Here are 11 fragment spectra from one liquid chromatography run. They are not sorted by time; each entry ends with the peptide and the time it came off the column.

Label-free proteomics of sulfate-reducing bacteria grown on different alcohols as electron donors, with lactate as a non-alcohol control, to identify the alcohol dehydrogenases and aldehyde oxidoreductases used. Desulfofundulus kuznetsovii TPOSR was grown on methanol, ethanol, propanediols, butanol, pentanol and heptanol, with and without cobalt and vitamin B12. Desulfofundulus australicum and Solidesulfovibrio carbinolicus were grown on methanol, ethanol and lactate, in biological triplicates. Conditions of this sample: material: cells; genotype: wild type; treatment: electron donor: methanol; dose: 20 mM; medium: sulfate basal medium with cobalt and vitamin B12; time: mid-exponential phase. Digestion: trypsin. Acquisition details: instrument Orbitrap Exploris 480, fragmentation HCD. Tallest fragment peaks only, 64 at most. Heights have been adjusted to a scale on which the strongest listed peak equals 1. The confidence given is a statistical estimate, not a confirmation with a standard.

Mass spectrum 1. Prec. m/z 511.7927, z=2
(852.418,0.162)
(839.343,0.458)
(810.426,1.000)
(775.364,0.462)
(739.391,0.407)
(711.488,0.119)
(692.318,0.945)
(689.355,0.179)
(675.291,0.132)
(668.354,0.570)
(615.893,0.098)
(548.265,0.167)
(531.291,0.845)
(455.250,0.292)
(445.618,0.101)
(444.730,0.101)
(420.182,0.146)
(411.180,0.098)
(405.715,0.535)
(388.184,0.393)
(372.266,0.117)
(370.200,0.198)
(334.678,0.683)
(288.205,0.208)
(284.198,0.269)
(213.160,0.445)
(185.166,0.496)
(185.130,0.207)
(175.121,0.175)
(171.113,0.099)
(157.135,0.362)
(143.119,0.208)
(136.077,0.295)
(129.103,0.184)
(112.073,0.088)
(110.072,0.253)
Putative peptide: IVAAHGGEIR, very strong
Peaks accounted for: immonium H at 110.072, internal VA-CO at 143.119, internal VA at 171.113, y1 at 175.121, a2 at 185.166, b2 at 213.160, b3 at 284.198, y2 at 288.205, y6^2 at 334.678, y7^2 at 370.200, y8^2 at 405.715, y9^2 at 455.250, y5 at 531.291, y6 at 668.354, y7 at 739.391, y8 at 810.426
tR = 10.2 min

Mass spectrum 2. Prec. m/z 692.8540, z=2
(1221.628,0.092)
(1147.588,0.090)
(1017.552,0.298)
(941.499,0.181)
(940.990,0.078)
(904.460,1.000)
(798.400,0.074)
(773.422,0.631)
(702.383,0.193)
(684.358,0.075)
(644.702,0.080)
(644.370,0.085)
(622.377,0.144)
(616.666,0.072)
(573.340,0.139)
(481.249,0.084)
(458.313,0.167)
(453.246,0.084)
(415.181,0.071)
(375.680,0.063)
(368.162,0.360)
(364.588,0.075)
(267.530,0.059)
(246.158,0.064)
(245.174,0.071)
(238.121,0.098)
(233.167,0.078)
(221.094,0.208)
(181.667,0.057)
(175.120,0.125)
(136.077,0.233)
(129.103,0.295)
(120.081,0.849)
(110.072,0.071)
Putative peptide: YGFLMAEDVLAR, very strong
Peaks accounted for: immonium F at 120.081, immonium Y at 136.077, y1 at 175.120, b2 at 221.094, y2 at 246.158, b3 at 368.162, y4 at 458.313, b4 at 481.249, y5 at 573.340, y6 at 702.383, y7 at 773.422, y8 at 904.460, y9 at 1017.552, y10-NH3 at 1147.588, y11 at 1221.628
tR = 40.3 min

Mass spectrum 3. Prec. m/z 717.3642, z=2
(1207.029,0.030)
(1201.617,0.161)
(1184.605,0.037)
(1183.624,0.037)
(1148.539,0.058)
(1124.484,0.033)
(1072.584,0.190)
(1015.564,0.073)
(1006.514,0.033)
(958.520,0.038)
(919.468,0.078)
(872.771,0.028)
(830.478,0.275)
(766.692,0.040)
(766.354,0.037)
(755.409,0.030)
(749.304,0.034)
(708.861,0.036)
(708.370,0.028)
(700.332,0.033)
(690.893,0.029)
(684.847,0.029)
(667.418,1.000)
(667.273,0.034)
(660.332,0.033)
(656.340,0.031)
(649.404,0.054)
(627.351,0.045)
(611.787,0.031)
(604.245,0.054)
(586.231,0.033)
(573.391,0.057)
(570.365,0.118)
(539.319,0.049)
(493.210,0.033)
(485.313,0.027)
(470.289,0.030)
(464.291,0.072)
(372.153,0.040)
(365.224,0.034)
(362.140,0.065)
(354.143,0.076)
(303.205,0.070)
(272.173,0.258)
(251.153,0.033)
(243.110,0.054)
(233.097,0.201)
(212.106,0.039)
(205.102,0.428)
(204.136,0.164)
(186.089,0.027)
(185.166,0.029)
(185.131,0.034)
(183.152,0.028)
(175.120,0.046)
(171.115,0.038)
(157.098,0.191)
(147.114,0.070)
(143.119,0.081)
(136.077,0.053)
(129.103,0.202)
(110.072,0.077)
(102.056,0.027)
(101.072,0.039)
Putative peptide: TMEGGQYPPGLVGK, very strong
Peaks accounted for: immonium Q at 101.072, immonium E at 102.056, y1-H2O at 129.103, immonium Y at 136.077, internal GL-CO at 143.119, y1 at 147.114, internal VG at 157.098, internal GL at 171.115, internal GQ at 186.089, y2 at 204.136, a2 at 205.102, b2 at 233.097, internal GGQ at 243.110, y3 at 303.205, b3 at 362.140, internal EGGQ at 372.153, internal PPGLV at 464.291, y6 at 570.365, b6-H2O at 586.231, b6 at 604.245, y7 at 667.418, b7-H2O at 749.304, y8 at 830.478, y10 at 1015.564, y11 at 1072.584, y12-H2O at 1183.624, y12-NH3 at 1184.605
tR = 22.9 min

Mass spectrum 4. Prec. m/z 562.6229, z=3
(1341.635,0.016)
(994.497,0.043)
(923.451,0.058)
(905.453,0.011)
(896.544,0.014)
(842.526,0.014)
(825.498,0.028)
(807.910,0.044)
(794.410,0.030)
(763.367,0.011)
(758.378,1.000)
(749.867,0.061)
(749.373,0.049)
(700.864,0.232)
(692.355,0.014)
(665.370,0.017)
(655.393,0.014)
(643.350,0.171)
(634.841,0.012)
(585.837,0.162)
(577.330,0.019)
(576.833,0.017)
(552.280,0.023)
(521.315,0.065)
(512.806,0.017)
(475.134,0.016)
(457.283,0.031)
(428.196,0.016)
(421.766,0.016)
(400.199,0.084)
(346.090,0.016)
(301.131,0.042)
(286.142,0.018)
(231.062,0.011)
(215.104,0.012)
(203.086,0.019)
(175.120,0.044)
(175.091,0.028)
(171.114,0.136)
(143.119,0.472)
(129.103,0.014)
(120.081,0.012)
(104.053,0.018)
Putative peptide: AVDDDEQAGIEIVRR, very strong
Peaks accounted for: a2 at 143.119, b2 at 171.114, y1 at 175.120, internal VD at 215.104, internal DD at 231.062, b3 at 286.142, internal DDD at 346.090, y7^2 at 421.766, y8^2 at 457.283, internal DDDE at 475.134, y9-NH3^2 at 512.806, y9^2 at 521.315, y10-H2O^2 at 576.833, y10-H2O^2 M+1 at 577.330, y10^2 at 585.837, y11-NH3^2 at 634.841, y11^2 at 643.350, y5-NH3 at 655.393, y12-NH3^2 at 692.355, y12^2 at 700.864, y13-H2O^2 at 749.373, y13-NH3^2 at 749.867, y13^2 at 758.378, y14^2 at 807.910, y7-NH3 at 825.498, y7 at 842.526, y8-NH3 at 896.544
Likely co-fragmented peptide: MAEEIDYVR (2+, m/z 563.27): b2 at 203.086, y4 at 552.280, y5 at 665.370, y6 at 794.410, y7 at 923.451
tR = 22.2 min

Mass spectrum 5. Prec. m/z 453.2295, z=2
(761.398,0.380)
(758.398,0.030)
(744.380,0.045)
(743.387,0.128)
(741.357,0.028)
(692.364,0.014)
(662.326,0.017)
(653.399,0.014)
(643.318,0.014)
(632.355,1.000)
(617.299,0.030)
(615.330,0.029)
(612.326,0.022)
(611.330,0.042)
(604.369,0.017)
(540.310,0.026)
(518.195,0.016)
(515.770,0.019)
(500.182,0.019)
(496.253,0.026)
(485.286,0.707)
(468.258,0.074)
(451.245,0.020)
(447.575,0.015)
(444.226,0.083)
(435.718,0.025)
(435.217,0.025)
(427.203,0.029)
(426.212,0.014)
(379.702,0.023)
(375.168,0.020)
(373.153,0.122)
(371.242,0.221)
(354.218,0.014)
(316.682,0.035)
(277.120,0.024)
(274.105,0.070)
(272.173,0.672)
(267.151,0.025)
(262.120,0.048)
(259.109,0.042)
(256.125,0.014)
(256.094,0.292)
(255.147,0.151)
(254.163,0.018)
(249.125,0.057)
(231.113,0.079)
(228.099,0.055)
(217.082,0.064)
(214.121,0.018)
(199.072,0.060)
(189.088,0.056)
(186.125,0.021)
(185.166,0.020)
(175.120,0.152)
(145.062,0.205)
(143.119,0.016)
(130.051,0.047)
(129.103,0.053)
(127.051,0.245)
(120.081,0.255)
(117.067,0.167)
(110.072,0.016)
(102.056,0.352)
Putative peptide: GSEFNVPR, very strong
Peaks accounted for: immonium E at 102.056, a2 at 117.067, immonium F at 120.081, b2-H2O at 127.051, b2 at 145.062, y1 at 175.120, internal NV-CO at 186.125, internal SE-CO at 189.088, internal SE-H2O at 199.072, internal NV at 214.121, internal SE at 217.082, internal EF-CO at 249.125, y2-H2O at 254.163, y2-NH3 at 255.147, b3-H2O at 256.094, internal EF-H2O at 259.109, internal FN at 262.120, y2 at 272.173, b3 at 274.105, internal EF at 277.120, y5^2 at 316.682, y3-NH3 at 354.218, y3 at 371.242, precursor-H2O^2 at 444.226, y4-NH3 at 468.258, y4 at 485.286, b5-NH3 at 518.195, y5-NH3 at 615.330, y5 at 632.355, y6-H2O at 743.387, y6 at 761.398
tR = 18.7 min

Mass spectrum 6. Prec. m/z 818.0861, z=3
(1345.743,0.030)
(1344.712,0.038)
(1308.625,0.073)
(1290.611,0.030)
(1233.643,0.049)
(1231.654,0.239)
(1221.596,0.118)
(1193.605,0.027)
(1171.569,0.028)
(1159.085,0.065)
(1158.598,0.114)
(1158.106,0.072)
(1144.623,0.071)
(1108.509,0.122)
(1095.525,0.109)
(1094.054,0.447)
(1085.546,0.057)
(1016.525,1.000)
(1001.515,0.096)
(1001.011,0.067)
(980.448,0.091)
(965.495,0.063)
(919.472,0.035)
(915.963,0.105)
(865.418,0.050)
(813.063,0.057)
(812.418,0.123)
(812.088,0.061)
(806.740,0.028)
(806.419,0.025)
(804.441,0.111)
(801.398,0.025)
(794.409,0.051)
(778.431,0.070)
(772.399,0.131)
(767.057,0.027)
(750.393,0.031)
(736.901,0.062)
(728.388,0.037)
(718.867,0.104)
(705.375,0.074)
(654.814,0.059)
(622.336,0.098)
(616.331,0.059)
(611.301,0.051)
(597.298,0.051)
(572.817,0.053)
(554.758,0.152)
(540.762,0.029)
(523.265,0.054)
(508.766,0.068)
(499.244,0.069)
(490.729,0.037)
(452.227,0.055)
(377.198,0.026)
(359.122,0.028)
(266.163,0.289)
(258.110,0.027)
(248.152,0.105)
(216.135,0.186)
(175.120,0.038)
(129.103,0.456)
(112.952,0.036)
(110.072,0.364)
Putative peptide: HKGEAVGADDQISKPDVSQLAMR, very strong
Peaks accounted for: immonium H at 110.072, y1 at 175.120, internal SK at 216.135, b2-H2O at 248.152, internal GEA at 258.110, b2 at 266.163, internal DDQ at 359.122, y3 at 377.198, b4 at 452.227, b10^2 at 490.729, y9^2 at 508.766, b5 at 523.265, b11^2 at 554.758, y10^2 at 572.817, b12^2 at 611.301, y11^2 at 616.331, b6 at 622.336, b13^2 at 654.814, y6 at 705.375, b14^2 at 718.867, y13-NH3^2 at 728.388, y13^2 at 736.901, b8 at 750.393, y22^3 at 772.399, y14^2 at 794.409, y7 at 804.441, precursor-H2O^3 at 812.088, precursor-H2O^3 M+1 at 812.418, b9 at 865.418, y17^2 at 915.963, y8 at 919.472, y18^2 at 965.495, b10 at 980.448, y19^2 at 1001.011, y19^2 M+1 at 1001.515, y9 at 1016.525, y21^2 at 1094.054, b11 at 1108.509, y10 at 1144.623, a12 at 1193.605, b12 at 1221.596, y11 at 1231.654, b13-H2O at 1290.611, b13 at 1308.625
tR = 20.7 min

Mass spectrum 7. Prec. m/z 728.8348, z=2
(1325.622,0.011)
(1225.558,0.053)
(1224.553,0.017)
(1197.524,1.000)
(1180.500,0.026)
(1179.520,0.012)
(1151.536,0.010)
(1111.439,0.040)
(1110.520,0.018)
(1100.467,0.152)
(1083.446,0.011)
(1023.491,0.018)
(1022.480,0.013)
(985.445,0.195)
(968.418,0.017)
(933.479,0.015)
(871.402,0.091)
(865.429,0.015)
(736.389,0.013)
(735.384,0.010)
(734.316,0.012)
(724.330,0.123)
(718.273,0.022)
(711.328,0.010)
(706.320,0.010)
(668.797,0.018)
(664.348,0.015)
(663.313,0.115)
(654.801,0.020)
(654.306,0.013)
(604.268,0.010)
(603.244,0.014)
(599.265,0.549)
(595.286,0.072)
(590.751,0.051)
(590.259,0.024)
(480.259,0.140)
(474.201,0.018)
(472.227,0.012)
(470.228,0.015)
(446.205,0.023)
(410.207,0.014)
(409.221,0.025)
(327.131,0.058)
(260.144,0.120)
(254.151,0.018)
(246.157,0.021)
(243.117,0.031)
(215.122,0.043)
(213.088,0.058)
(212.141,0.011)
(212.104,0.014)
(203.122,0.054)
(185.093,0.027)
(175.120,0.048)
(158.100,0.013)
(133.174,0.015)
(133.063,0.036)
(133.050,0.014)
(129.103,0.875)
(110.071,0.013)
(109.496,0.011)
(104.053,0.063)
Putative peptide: MKPDNFEDAYAR, very strong
Peaks accounted for: immonium M at 104.053, y1 at 175.120, internal PD-CO at 185.093, internal PD at 213.088, b2-NH3 at 243.117, y2 at 246.157, b2 at 260.144, internal PDN at 327.131, y3 at 409.221, b4 at 472.227, internal PDNF at 474.201, y4 at 480.259, y10-H2O^2 at 590.259, y10-NH3^2 at 590.751, y5 at 595.286, y10^2 at 599.265, internal PDNFE at 603.244, y11-H2O^2 at 654.306, y11-NH3^2 at 654.801, y11^2 at 663.313, y6-H2O at 706.320, internal PDNFED at 718.273, y6 at 724.330, y7 at 871.402, y8-NH3 at 968.418, y8 at 985.445, y9-NH3 at 1083.446, y9 at 1100.467, y10-H2O at 1179.520, y10-NH3 at 1180.500, y10 at 1197.524, y11 at 1325.622
tR = 20.1 min

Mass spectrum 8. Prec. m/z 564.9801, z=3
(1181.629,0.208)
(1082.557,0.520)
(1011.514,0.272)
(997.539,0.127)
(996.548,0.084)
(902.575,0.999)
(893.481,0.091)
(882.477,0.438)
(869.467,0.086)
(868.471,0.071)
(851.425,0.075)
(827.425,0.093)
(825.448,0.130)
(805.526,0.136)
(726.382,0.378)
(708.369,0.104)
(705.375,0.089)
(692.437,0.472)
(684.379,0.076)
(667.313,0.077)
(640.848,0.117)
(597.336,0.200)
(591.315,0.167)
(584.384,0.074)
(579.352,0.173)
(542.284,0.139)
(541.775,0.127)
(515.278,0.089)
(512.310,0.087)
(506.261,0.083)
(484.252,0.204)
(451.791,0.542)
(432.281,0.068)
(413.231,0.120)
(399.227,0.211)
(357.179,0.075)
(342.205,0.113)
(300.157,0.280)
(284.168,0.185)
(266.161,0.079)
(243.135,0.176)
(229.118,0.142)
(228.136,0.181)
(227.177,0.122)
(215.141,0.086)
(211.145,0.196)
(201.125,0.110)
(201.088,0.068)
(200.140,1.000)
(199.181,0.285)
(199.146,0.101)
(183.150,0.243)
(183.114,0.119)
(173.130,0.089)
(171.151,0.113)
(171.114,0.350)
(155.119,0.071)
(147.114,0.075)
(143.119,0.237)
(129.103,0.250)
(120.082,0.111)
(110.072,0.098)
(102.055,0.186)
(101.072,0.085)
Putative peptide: LGLEVVAEGVELAEHK, very strong
Peaks accounted for: immonium E at 102.055, immonium H at 110.072, y1-H2O at 129.103, a2 at 143.119, y1 at 147.114, b2 at 171.114, y2-H2O at 266.161, y2 at 284.168, internal GLE at 300.157, internal LEV at 342.205, internal VAEG at 357.179, internal GLEV at 399.227, y7^2 at 413.231, y4 at 484.252, y9^2 at 506.261, b5 at 512.310, y10^2 at 541.775, y11^2 at 591.315, y5 at 597.336, y12^2 at 640.848, y13^2 at 705.375, y6-H2O at 708.369, y6 at 726.382, y7 at 825.448, b9 at 868.471, y8 at 882.477, y9 at 1011.514, y10 at 1082.557, y11 at 1181.629
Likely co-fragmented peptide: NIPIIFLTAK (2+, m/z 565.36): b2 at 228.136, y4 at 432.281, y5 at 579.352, y6 at 692.437, y7 at 805.526, y8 at 902.575
tR = 38.9 min

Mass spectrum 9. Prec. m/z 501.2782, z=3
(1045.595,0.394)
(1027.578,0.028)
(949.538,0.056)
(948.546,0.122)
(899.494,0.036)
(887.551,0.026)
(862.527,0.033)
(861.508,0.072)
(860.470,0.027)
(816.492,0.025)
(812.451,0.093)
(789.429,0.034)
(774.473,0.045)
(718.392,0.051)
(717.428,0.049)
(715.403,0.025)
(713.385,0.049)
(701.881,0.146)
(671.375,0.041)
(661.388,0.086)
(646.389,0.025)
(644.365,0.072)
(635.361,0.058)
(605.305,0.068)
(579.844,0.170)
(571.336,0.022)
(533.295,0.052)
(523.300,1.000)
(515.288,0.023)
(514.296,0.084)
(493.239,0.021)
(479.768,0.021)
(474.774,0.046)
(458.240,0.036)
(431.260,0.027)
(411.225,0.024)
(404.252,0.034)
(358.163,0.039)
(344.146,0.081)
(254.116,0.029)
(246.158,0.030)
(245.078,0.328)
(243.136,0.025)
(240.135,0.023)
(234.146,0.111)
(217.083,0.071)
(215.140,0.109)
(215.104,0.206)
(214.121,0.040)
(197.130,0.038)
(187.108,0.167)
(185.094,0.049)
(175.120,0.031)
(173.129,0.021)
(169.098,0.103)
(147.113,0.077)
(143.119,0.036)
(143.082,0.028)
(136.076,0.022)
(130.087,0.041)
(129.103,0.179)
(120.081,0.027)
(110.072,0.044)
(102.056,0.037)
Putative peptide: VDELPSSIKEAVSK, very strong
Peaks accounted for: immonium E at 102.056, y1-H2O at 129.103, y1-NH3 at 130.087, y1 at 147.113, internal PS at 185.094, a2 at 187.108, b2 at 215.104, internal EL-CO at 215.140, internal DE-CO at 217.083, y2 at 234.146, internal EL at 243.136, internal DE at 245.078, b3 at 344.146, internal DEL at 358.163, y4 at 404.252, y8^2 at 431.260, y9^2 at 474.774, y10-H2O^2 at 514.296, y5-H2O at 515.288, y10^2 at 523.300, y5 at 533.295, y11-NH3^2 at 571.336, y11^2 at 579.844, y12-H2O^2 at 635.361, y12^2 at 644.365, y6 at 661.388, y13^2 at 701.881, y7 at 774.473, y8 at 861.508, y9 at 948.546, y10-H2O at 1027.578, y10 at 1045.595
tR = 24.3 min

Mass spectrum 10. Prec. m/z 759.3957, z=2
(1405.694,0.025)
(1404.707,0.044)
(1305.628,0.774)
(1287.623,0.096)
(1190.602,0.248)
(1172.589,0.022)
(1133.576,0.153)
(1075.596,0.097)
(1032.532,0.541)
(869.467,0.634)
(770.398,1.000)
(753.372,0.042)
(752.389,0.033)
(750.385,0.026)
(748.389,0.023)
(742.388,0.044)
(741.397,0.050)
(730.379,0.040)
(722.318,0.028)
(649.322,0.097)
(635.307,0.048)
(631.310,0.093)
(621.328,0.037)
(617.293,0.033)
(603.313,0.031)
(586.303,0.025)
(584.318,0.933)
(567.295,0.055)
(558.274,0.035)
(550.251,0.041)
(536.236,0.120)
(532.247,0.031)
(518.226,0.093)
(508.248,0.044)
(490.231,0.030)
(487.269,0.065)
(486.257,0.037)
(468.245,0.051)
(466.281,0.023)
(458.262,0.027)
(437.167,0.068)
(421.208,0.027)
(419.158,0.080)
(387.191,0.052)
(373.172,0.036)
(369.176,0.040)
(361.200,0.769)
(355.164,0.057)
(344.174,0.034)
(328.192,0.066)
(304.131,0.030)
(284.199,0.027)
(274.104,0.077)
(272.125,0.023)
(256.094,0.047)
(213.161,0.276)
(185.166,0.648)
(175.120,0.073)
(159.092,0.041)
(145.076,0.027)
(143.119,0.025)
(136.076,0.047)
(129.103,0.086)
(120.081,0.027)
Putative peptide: IVDGTYVWPGTGPR, very strong
Peaks accounted for: immonium Y at 136.076, immonium W at 159.092, y1 at 175.120, a2 at 185.166, b2 at 213.161, internal DGT-H2O at 256.094, internal VDG at 272.125, internal DGT at 274.104, b3 at 328.192, internal VDGT at 373.172, internal GTYV at 421.208, internal DGTY at 437.167, a5 at 458.262, b5-H2O at 468.245, b5 at 486.257, y5 at 487.269, y10^2 at 567.295, y6 at 584.318, a6 at 621.328, b6-H2O at 631.310, b6 at 649.322, b7-H2O at 730.379, b7 at 748.389, precursor-H2O^2 at 750.385, y7-H2O at 752.389, y7-NH3 at 753.372, y7 at 770.398, y8 at 869.467, y9 at 1032.532, y10 at 1133.576, y11-H2O at 1172.589, y11 at 1190.602, y12-H2O at 1287.623, y12 at 1305.628, y13 at 1404.707
tR = 29.3 min

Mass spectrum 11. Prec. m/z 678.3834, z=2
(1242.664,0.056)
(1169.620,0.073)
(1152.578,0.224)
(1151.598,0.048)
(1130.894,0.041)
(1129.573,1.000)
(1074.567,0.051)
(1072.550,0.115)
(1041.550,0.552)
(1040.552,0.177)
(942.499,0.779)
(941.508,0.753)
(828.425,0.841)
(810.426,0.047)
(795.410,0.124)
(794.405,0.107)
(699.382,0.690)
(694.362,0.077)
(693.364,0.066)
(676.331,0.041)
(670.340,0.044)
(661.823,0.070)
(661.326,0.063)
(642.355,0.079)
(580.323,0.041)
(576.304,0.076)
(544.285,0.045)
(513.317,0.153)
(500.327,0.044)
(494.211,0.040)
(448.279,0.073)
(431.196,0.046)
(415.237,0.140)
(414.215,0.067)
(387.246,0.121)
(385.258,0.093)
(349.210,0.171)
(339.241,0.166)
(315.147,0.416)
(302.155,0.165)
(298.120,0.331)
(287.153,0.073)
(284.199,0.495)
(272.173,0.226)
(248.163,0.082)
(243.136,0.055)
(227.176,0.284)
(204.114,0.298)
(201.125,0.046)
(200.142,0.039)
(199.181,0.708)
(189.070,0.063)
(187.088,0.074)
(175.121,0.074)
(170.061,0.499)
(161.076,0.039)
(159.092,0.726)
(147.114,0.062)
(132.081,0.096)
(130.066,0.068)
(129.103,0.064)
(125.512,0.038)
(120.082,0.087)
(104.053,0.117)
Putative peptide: LLGMLEGEQLPR, strong
Peaks accounted for: immonium M at 104.053, internal GM-CO at 161.076, y1 at 175.121, internal GM at 189.070, a2 at 199.181, b2 at 227.176, internal LE at 243.136, y2 at 272.173, b3 at 284.199, internal LGM at 302.155, y3 at 385.258, a4 at 387.246, b4 at 415.237, internal GMLE at 431.196, y4 at 513.317, y5 at 642.355, y6 at 699.382, y7 at 828.425, y8 at 941.508, y9 at 1072.550, y10 at 1129.573, y11 at 1242.664
Likely co-fragmented peptide: WQVFTNMVTTK (2+, m/z 677.85): y1 at 147.114, y2 at 248.163, b2 at 315.147, y3 at 349.210, b3 at 414.215, y4 at 448.279, y6 at 693.364, y9 at 1040.552
tR = 32.9 min